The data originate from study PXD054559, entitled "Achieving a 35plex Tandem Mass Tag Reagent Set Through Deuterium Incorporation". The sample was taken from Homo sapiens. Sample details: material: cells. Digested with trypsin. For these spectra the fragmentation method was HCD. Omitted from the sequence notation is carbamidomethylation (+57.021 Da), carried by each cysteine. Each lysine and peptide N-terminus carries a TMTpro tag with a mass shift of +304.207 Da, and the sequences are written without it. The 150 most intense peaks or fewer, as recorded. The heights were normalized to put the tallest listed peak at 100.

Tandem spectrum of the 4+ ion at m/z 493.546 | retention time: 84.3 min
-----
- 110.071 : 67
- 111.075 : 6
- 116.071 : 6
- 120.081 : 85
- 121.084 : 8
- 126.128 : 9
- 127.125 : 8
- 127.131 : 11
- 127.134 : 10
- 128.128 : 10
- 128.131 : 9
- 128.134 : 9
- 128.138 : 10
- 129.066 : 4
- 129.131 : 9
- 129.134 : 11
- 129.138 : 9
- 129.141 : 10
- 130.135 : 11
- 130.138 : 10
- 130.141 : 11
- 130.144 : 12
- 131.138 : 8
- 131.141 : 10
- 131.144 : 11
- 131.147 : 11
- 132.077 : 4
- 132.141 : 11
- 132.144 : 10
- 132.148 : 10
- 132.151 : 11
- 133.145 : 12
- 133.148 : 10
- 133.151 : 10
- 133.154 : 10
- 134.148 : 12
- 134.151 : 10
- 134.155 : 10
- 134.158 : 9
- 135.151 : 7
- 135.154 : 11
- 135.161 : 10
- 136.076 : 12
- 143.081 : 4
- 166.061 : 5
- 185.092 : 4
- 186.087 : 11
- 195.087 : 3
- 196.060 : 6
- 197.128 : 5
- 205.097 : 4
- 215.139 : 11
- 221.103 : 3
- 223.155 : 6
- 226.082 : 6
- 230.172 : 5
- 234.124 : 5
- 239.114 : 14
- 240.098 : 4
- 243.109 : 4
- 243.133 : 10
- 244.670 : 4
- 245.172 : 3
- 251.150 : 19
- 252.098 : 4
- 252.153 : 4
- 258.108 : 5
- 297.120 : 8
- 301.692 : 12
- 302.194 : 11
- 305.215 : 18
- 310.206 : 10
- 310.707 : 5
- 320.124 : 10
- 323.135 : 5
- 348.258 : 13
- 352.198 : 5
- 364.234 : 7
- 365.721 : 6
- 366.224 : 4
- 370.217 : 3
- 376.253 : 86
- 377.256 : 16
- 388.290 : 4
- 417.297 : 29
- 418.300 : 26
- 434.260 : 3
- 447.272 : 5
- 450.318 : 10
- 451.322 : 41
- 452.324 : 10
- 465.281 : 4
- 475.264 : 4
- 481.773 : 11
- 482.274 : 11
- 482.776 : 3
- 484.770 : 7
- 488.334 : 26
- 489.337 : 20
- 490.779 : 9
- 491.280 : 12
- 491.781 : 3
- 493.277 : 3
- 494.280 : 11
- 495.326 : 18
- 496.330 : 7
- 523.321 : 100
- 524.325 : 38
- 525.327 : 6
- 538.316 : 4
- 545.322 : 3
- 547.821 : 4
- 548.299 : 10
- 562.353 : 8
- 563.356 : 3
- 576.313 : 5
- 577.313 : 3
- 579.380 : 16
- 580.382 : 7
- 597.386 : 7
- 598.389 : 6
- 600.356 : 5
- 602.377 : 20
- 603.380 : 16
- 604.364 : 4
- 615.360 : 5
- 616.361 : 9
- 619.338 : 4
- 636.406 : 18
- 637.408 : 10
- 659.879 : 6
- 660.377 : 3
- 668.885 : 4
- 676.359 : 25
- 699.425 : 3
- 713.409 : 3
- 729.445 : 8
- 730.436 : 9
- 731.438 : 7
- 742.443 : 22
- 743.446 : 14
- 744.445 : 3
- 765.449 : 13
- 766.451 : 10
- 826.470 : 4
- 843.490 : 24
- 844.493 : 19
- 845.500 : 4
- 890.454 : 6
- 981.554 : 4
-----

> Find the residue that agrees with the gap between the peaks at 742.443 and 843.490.
The separation is 101.047, consistent with threonine (T) at residue mass 101.048.

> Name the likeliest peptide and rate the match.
{"AFLEILHTYQK": 0.99}

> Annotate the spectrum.
| m/z | ion |
|---|---|
| 451.322 | y1 |
| 579.380 | y2 |
| 742.443 | y3 |
| 843.490 | y4 |
| 490.779 | y5²⁺ |
| 376.253 | b1 |
| 523.321 | b2 |
| 636.406 | b3 |
| 765.449 | b4 |
| 615.360 | b8²⁺ |
| 562.353 | y2-NH3 |
| 826.470 | y4-NH3 |
| 481.773 | y5-H2O²⁺ |
| 538.316 | y6-H2O²⁺ |
| 348.258 | a1 |
| 495.326 | a2 |
| 215.139 | internal-LE-CO |
| 221.103 | internal-HT-H2O |
| 223.155 | internal-LH-CO |
| 239.114 | internal-HT |
| 243.133 | internal-LE |
| 251.150 | internal-LH |
| 352.198 | internal-LHT |
| 364.234 | internal-ILH |
| 465.281 | internal-ILHT |
| 493.277 | internal-EILH |
| 110.071 | imm H |
| 120.081 | imm F |
| 136.076 | imm Y |
| 305.215 | tag ion |
| 126.128 | reporter |
| 127.125 | reporter |
| 127.131 | reporter |
| 127.134 | reporter |
| 128.128 | reporter |
| 128.131 | reporter |
| 128.134 | reporter |
| 128.138 | reporter |
| 129.131 | reporter |
| 129.134 | reporter |
| 129.138 | reporter |
| 129.141 | reporter |
| 130.135 | reporter |
| 130.138 | reporter |
| 130.141 | reporter |
| 130.144 | reporter |
| 131.138 | reporter |
| 131.141 | reporter |
| 131.144 | reporter |
| 131.147 | reporter |
| 132.141 | reporter |
| 132.144 | reporter |
| 132.148 | reporter |
| 132.151 | reporter |
| 133.145 | reporter |
| 133.148 | reporter |
| 133.151 | reporter |
| 133.154 | reporter |
| 134.148 | reporter |
| 134.151 | reporter |
| 134.155 | reporter |
| 134.158 | reporter |
| 135.151 | reporter |
| 135.154 | reporter |
| 135.161 | reporter |
| 111.075 | imm H iso1 |
| 121.084 | imm F iso1 |
| 252.153 | internal-LH iso1 |
| 377.256 | b1 iso1 |
| 452.324 | y1 iso1 |
| 482.274 | y5-H2O²⁺ iso1 |
| 482.776 | y5-H2O²⁺ iso2 |
| 496.330 | a2 iso1 |
| 524.325 | b2 iso1 |
| 525.327 | b2 iso2 |
| 563.356 | y2-NH3 iso1 |
| 580.382 | y2 iso1 |
| 637.408 | b3 iso1 |
| 743.446 | y3 iso1 |
| 744.445 | y3 iso2 |
| 766.451 | b4 iso1 |
| 844.493 | y4 iso1 |
| 845.500 | y4 iso2 |

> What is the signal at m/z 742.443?
The signal at m/z 742.443 is annotated y3: the last 3 residues (YQK), charge 1+.

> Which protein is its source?
Paired amphipathic helix protein Sin3a (SIN3A, Q96ST3), residues 327 to 337.